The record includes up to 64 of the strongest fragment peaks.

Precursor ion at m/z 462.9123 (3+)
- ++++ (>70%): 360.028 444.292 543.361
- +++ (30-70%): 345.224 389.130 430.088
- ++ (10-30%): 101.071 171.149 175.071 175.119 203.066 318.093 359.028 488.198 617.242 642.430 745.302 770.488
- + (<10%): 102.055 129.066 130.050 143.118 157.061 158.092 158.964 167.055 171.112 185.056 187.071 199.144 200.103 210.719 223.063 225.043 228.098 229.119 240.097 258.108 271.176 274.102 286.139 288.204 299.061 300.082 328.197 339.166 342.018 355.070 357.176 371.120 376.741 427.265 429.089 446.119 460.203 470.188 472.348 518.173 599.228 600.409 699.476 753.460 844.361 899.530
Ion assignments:
- 175.12: y1 +R
- 288.20: y2 +L
- 345.22: y3 +G
- 444.29: y4 +V
- 543.36: y5 +V
- 642.43: y6 +V
- 770.49: y7 +Q
- 899.53: y8 +E
- 203.07: b2 +DS
- 318.09: b3 +D
- 389.13: b4 +A
- 488.20: b5 +V
- 617.24: b6 +E
- 745.30: b7 +Q
- 844.36: b8 +V
- 158.09: y1-NH3
- 271.18: y2-NH3
- 328.20: y3-NH3
- 427.27: y4-NH3
- 753.46: y7-NH3
- 185.06: b2-H2O
- 300.08: b3-H2O
- 371.12: b4-H2O
- 470.19: b5-H2O
- 599.23: b6-H2O
- 175.07: a2
- 460.20: a5
- 143.12: internal AV-CO
- 171.11: internal AV
- 171.15: internal VV-CO
- 187.07: internal DA
- 199.14: internal VV
- 229.12: internal VE
- 240.10: internal EQ-H2O
- 258.11: internal EQ
- 274.10: internal SDA
- 286.14: internal DAV
- 339.17: internal VEQ-H2O
- 357.18: internal VEQ
- 101.07: imm Q
- 102.06: imm E
Matches:
1. DSDAVEQVVVGLR (99%)
Mods: none
Monoisotopic mass: 1385.7151 Da
Precursor error: +0.0 ppm
Cleavages seen: 11 of 12
From protein: Putative Surface associated S-layer protein (NCAV_0187, A0A2K5AP30)
Measured neutral mass: 1385.715 Da
Order not fixed by the main ion series: D1-S2

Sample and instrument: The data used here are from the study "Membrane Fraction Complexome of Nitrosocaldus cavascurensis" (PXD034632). The sample analysed here came from Candidatus Nitrosocaldus cavascurensis. The study investigates the subunit composition of the archaeal ammonia monooxygenase (AMO) complex using blue-native PAGE complexome profiling of membrane protein complexes. This dataset covers the thermophilic ammonia-oxidizing archaeon Nitrosocaldus cavascurensis, grown as a bioreactor batch culture; selected gel bands from one membrane preparation were analysed by mass spectrometry. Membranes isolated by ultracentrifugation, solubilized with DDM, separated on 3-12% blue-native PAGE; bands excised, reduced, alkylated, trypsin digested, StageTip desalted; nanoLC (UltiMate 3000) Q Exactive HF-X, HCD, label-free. Sample conditions: material: cell membrane fraction; medium: freshwater medium with 1 mM ammonium chloride and 1 mM pyruvate; setting: bioreactor batch culture at 68 °C, pH 7.0; extract: n-dodecyl-beta-D-maltoside solubilized membrane proteins, blue-native PAGE gel bands. For digestion, trypsin was used. Note that fragments of known charge are reported as if singly charged.